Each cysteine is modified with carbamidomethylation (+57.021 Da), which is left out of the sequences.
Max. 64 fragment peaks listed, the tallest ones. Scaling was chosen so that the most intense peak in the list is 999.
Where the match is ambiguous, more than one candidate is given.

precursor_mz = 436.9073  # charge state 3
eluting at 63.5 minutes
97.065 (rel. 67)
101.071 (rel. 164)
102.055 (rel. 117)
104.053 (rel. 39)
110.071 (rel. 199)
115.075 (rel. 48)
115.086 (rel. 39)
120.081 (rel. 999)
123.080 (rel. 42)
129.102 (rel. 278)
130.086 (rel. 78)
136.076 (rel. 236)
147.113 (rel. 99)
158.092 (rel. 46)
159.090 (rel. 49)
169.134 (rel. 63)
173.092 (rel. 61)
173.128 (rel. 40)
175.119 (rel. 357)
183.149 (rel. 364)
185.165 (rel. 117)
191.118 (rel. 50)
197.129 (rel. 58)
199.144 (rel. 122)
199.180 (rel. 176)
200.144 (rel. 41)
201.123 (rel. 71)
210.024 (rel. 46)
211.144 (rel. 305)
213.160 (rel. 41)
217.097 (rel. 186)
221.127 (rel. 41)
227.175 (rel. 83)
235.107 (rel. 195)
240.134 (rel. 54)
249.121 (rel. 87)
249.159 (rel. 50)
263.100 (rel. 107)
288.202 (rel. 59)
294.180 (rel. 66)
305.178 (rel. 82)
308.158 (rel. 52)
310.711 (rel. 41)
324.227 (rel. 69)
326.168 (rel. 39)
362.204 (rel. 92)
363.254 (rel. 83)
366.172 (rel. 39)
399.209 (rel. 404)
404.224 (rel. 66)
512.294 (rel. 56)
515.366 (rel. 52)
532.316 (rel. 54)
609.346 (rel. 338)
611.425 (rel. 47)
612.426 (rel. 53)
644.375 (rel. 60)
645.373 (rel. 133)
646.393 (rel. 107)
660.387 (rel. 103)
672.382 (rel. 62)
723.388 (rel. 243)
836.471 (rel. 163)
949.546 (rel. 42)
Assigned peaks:
- y1, 175.119
- y3, 399.209
- y4, 512.294
- y5, 609.346
- y5^2, 305.178
- y6, 723.388
- y7, 836.471
- y8, 949.546
- b2, 263.100
- y1-NH3, 158.092
- a2, 235.107
- internal IS-CO, 173.128
- internal PL-CO, 183.149
- internal LI-CO, 199.180
- internal IS, 201.123
- internal PL, 211.144
- internal LI, 227.175
- internal PLI, 324.227
- internal DPL, 326.168
- imm. H, 110.071
- imm. F, 120.081
Rank 1: FDPLINPISHR (very high, 99%)
Chemical formula: C60H93N17O16
Calculated monoisotopic mass: 1307.6986 Da
Error: +1.1 ppm
Matched intensity: 56%
Residues whose order the peaks leave open: F1-D2, S9-H10

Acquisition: In terms of species, the sample is from Homo sapiens. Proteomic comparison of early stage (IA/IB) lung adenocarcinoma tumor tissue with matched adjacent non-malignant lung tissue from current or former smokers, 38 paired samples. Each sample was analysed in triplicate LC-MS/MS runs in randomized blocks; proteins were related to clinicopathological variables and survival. The sample: material: lung tissue; clinical group: adjacent non-malignant lung tissue; method: nanoLC-MS/MS, Q Exactive Plus, data-dependent, label-free. Fragmentation technique: HCD.